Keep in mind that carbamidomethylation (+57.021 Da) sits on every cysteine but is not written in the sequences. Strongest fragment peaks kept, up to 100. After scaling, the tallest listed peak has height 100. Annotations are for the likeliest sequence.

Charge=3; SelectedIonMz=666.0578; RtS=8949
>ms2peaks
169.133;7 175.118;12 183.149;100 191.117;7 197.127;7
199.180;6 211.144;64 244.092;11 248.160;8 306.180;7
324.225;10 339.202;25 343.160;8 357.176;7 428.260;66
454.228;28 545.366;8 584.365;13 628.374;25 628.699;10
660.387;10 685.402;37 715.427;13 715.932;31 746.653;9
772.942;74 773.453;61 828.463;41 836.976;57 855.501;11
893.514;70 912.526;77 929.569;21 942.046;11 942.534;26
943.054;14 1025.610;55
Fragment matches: 175.118 y_1 +R; 428.260 y_4 +PVG; 628.374 y_6 +TV; 685.402 y_7 +G; 855.501 y_9 +GI; 912.526 y_10 +G; 1025.610 y_11 +I; 715.427 y_14²⁺ +IYK; 772.942 y_15²⁺ +D; 836.976 y_16²⁺ +Q; 893.514 y_17²⁺ +L; 942.046 y_18²⁺ +P; 211.144 b_2 +LP; 324.225 b_3 +L; 306.180 y_6-NH3²⁺; 828.463 y_16-NH3²⁺; 183.149 a_2; 660.387 precursor-NH3³⁺; 169.133 internal-VP-CO; 197.127 internal-VP; 244.092 internal-QD; 339.202 internal-PLQ; 357.176 internal-LQD; 454.228 internal-PLQD
Possible peptides:
- LPLQDIYKIGGIGTVPVGR, high
Elemental formula: C92H154N24O25 | Precursor mass error: -0.1 ppm | Share of listed intensity explained: 79%

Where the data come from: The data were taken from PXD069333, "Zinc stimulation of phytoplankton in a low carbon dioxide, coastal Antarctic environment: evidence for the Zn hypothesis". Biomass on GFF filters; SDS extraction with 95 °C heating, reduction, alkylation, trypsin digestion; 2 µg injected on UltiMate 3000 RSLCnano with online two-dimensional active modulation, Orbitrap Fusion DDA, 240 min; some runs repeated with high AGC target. The sample: organism: marine phytoplankton community (marine metagenome); material: seawater particulate biomass on GFF filter; setting: coastal Antarctic surface ocean, shipboard incubation. Proteolysis: trypsin. The spectra were recorded on Orbitrap Fusion.